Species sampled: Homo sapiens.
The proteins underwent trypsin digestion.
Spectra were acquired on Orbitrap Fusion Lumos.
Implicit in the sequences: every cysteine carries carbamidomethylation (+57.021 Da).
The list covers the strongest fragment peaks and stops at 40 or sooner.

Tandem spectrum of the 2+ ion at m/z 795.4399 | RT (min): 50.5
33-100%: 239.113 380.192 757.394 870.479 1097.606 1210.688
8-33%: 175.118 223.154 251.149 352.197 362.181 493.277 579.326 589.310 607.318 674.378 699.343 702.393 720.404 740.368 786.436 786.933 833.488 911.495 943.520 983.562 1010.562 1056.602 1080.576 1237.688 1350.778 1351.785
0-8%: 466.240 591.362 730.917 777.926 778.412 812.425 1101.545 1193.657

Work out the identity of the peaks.
175.12 -> y1 +R; 757.39 -> y6; 870.48 -> y7 +I; 983.56 -> y8 +L; 1097.61 -> y9 +N; 1210.69 -> y10 +I; 674.38 -> y11 2+ +H; 730.92 -> y12 2+ +L; 380.19 -> b3 +ELH; 493.28 -> b4 +I; 607.32 -> b5 +N; 720.40 -> b6 +L; 833.49 -> b7 +I; 740.37 -> y6-NH3; 1080.58 -> y9-NH3; 1193.66 -> y10-NH3; 362.18 -> b3-H2O; 589.31 -> b5-H2O; 702.39 -> b6-H2O; 352.20 -> a3; 579.33 -> a5; 786.44 -> prec-H2O 2+; 786.93 -> prec-NH3 2+; 223.15 -> internal-LH-CO; 251.15 -> internal-LH

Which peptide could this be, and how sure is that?
ELHINLIPNKQDR (99%)

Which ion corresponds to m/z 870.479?
You are looking at y7 at m/z 870.479, which corresponds to the last 7 residues (IPNKQDR), charge 1+.

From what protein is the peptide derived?
Heat shock protein HSP 90-alpha (HSP90AA1, P07900), residues 75 to 87.